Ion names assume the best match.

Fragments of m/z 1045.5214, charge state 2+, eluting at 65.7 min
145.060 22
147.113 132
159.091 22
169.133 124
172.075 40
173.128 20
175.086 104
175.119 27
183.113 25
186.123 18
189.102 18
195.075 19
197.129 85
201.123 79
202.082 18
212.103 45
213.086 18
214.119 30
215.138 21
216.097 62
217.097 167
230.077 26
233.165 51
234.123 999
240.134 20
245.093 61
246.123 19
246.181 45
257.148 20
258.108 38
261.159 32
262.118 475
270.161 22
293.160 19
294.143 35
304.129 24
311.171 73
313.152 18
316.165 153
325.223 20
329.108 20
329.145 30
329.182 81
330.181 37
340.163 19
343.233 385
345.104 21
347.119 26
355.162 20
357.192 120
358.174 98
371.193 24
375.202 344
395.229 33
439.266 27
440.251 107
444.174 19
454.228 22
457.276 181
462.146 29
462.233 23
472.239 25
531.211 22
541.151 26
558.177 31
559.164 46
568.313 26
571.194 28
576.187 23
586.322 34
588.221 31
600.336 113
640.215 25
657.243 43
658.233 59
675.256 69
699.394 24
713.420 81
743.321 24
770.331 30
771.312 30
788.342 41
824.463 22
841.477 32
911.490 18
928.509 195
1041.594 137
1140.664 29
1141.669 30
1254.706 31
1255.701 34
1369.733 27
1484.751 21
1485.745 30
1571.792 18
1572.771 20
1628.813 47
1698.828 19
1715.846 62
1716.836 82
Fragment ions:
147.113,y(1)+
246.181,y(2)+
343.233,y(3)+
457.276,y(4)+
600.336,y(5)+
713.420,y(6)+
841.477,y(7)+
928.509,y(8)+
1041.594,y(9)+
1140.664,y(10)+
1254.706,y(11)+
1369.733,y(12)+
1484.751,y(13)+
1571.792,y(14)+
1628.813,y(15)+
1715.846,y(16)+
262.118,b(2)+
375.202,b(3)+
462.233,b(4)+
325.223,y(3)-H2O+
439.266,y(4)-H2O+
440.251,y(4)-NH3+
911.490,y(8)-NH3+
1698.828,y(16)-NH3+
245.093,b(2)-NH3+
357.192,b(3)-H2O+
358.174,b(3)-NH3+
234.123,a(2)+
145.060,int. SG
169.133,int. PV-CO
173.128,int. LS-CO
183.113,int. LS-H2O
186.123,int. NV-CO
197.129,int. PV
201.123,int. LS
202.082,int. DN-CO
212.103,int. NP
214.119,int. NV
216.097,int. SQ
230.077,int. DN
233.165,int. FL-CO
257.148,int. IE[Methyl]
258.108,int. E[Methyl]N
261.159,int. FL
311.171,int. NPV
329.145,int. DNV
329.182,int. ISQ
345.104,int. DDN
347.119,int. SGSD
355.162,int. E[Methyl]NP
371.193,int. IE[Methyl]N
444.174,int. DDNV
454.228,int. E[Methyl]NPV
472.239,int. SQIE[Methyl]
1141.669,y(10)+ isotope
1255.701,y(11)+ isotope
1485.745,y(13)+ isotope
1716.836,y(16)+ isotope
Peptide call: NFLSGSDDNVISQIE[Methyl]NPVK, probability 0.85; or another sequence or form, probability 0.15
Mods: methylation on E15
Precursor error: -2.2 ppm
Bonds covered: 17 of 18
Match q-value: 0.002
Measured neutral mass: 2089.028 Da
Residues whose order the peaks leave open: N1-F2

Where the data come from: Enzymatic digestion was performed using trypsin. The method of fragmentation was HCD.